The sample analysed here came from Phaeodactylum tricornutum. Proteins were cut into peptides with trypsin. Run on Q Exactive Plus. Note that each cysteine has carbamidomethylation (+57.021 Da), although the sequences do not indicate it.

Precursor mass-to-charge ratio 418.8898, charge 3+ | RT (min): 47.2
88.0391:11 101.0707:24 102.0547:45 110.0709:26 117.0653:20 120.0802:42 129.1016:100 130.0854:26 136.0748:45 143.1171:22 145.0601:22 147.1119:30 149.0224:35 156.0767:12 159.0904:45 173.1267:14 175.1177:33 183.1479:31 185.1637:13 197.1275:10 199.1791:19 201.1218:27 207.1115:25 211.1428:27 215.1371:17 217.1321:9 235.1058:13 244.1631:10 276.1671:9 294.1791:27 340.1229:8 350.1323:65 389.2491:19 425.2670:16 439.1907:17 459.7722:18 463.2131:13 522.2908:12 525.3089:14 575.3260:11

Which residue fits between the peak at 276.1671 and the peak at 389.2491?
Between the peaks lies a gap of 113.0820, matching leucine or isoleucine (L/I), for which the residue mass is 113.0841.

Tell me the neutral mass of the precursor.
Neutral mass: 1253.648 Da; formula: (m/z − 1.00728) × 3.

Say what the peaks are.
175.1177: y1 +R
276.1671: y2 +T
389.2491: y3 +L
575.3260: y4 +W
340.1229: b3 +HSD
439.1907: b4 +V
88.0391: imm. D
110.0709: imm. H
159.0904: imm. W

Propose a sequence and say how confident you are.
HSDVLGAWLTR
Estimated probability: 99%
Alternatives: none

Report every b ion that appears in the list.
b3 and b4.

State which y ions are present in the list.
y1, y2, y3 and y4.

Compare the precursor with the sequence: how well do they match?
The mass error is -3.3 ppm, as the calculated m/z is 418.8912.